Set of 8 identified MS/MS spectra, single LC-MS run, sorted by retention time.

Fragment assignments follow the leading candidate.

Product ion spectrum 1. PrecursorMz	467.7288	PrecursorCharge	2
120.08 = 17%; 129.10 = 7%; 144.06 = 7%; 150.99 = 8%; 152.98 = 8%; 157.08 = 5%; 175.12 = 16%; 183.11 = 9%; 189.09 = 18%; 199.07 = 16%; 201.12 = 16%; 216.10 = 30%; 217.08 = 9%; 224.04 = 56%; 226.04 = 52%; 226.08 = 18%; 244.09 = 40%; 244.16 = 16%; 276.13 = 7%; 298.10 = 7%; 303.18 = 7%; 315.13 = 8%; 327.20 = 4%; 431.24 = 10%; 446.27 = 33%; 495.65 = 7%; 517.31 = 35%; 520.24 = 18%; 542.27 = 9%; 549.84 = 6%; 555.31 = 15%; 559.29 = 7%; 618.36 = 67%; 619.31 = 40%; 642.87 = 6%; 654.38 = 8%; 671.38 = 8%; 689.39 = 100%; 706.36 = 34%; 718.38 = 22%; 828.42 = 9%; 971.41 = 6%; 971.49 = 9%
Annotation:
129.10: y1-H2O
189.09: a2
199.07: b2-H2O
217.08: b2
244.16: y2
327.20: y3-CH4SO
520.24: y4
555.31: y5-CH4SO
619.31: y5
654.38: y6-CH4SO
718.38: y6
Interpretation: DTVVEM[+15.9949]PK (prob. 98%)

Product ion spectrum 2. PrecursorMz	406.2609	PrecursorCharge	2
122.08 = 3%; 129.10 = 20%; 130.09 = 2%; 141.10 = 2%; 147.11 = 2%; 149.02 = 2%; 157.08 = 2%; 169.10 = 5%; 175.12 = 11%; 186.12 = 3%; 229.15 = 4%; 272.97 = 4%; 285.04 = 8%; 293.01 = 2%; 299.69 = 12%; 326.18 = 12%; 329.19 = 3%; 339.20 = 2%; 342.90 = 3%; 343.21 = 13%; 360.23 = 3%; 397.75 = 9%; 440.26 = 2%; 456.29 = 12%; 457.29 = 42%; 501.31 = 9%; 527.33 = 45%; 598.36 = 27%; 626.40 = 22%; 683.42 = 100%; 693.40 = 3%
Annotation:
169.10: b2-NH3
175.12: y1
186.12: b2
326.18: y3-NH3
339.20: b4-NH3
343.21: y3
397.75: p-NH3^2
456.29: y4
527.33: y5
626.40: y6
683.42: y7
Interpretation: KGVALPAR (prob. 99%)

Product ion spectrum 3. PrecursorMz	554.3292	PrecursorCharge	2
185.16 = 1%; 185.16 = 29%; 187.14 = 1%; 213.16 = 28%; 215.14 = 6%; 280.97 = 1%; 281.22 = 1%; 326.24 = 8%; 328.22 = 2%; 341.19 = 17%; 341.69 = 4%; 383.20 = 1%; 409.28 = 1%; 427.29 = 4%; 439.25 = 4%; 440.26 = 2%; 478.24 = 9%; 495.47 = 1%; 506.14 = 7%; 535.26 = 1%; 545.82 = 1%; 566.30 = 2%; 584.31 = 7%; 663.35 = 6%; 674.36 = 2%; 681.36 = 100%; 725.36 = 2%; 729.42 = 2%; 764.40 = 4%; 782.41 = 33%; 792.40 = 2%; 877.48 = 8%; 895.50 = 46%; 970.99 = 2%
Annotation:
185.16: a2
187.14: int. LT-CO
213.16: b2
215.14: int. LT
326.24: b3
328.22: int. ILT
341.19: y3
409.28: b4-H2O
427.29: b4
439.25: y9-H2O^2
440.26: y4
478.24: int. PGSVH
535.26: int. PGSVHG
566.30: y6-H2O
584.31: y6
663.35: y7-H2O
681.36: y7
764.40: y8-H2O
782.41: y8
877.48: y9-H2O
895.50: y9
Interpretation: VILTPGSVHGK (prob. 99%)

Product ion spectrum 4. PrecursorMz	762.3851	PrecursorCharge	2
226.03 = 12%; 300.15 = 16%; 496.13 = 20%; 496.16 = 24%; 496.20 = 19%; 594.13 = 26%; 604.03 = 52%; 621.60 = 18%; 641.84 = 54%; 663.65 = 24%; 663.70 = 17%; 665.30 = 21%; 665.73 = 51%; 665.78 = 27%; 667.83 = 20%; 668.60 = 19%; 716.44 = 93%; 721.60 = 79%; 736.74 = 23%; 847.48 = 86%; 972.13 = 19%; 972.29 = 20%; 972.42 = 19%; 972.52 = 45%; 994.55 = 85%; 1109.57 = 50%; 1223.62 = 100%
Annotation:
667.83: y11-NH3^2
716.44: y6
847.48: y7
994.55: y8
1109.57: y9
1223.62: y10
Interpretation: ATQNDFMATQLKR (prob. 90%)

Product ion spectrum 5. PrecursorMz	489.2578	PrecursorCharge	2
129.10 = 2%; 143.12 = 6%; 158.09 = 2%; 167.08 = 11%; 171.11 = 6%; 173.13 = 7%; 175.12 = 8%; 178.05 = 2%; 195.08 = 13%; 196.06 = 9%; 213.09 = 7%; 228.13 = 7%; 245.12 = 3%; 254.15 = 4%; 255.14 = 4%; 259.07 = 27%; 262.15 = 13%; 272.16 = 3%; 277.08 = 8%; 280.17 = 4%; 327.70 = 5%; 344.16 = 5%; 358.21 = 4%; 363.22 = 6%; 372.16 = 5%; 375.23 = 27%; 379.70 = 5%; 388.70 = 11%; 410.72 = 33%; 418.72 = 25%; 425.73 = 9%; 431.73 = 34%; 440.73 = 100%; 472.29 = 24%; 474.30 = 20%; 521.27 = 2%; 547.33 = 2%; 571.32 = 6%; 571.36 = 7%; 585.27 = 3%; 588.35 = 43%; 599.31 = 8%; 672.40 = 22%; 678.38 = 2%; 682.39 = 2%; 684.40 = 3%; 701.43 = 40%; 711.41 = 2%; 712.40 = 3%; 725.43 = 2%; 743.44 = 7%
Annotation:
158.09: y1-NH3
175.12: y1
213.09: b2-CH4SO
245.12: y2-NH3
259.07: b2-H2O
262.15: y2
277.08: b2
358.21: y3-NH3
372.16: b3-H2O
375.23: y3
474.30: y4
571.32: y5-NH3
585.27: b5-H2O
588.35: y5
684.40: y6-NH3
701.43: y6
Interpretation: EM[+15.9949]INVLSR (prob. 99%)

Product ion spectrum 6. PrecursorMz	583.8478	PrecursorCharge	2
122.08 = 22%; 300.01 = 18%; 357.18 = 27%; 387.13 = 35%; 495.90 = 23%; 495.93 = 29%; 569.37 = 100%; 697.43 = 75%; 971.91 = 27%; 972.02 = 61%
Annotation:
357.18: b3
569.37: y5
697.43: y6
Interpretation: LDQIQPIIAR (prob. 90%)

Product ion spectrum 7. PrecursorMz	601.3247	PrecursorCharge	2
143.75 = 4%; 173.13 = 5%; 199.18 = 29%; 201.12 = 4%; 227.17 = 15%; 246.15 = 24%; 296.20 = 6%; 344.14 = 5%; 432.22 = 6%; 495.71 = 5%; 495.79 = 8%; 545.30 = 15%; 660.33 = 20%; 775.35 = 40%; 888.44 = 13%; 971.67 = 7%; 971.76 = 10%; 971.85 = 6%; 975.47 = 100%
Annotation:
173.13: int. LS-CO
199.18: a2
201.12: int. LS
227.17: b2
246.15: y2
296.20: b3-H2O
344.14: int. LDD
432.22: y4
545.30: y5
660.33: y6
775.35: y7
888.44: y8
975.47: y9
Interpretation: LLSLDDLADAR (prob. 99%)

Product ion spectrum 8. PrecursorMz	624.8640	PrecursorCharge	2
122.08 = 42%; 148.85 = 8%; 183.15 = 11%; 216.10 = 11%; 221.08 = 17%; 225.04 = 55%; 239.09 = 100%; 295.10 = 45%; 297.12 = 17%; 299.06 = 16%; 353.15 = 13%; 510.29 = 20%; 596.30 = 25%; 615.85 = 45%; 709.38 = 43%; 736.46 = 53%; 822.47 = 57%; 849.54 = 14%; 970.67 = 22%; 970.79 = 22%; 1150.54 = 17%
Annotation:
216.10: b2
510.29: y4
615.85: p-H2O^2
736.46: y6
849.54: y7
Interpretation: QSSPIILYLSK (prob. 90%)

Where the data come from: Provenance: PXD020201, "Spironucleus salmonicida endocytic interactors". Organism: Spironucleus salmonicida. Native anti-HA co-immunoprecipitation from wild-type and HA-CHC transgenic S. salmonicida trophozoites without cross-linking; SDS-PAGE, Instant blue staining, in-gel trypsin digestion; label-free LC-MS/MS on Orbitrap Fusion Lumos; Scaffold spectral-count filtering. Sample conditions: extract: native anti-HA co-immunoprecipitation eluate. Enzymatic digestion was performed using trypsin. For these measurements the instrument was Orbitrap Fusion Lumos.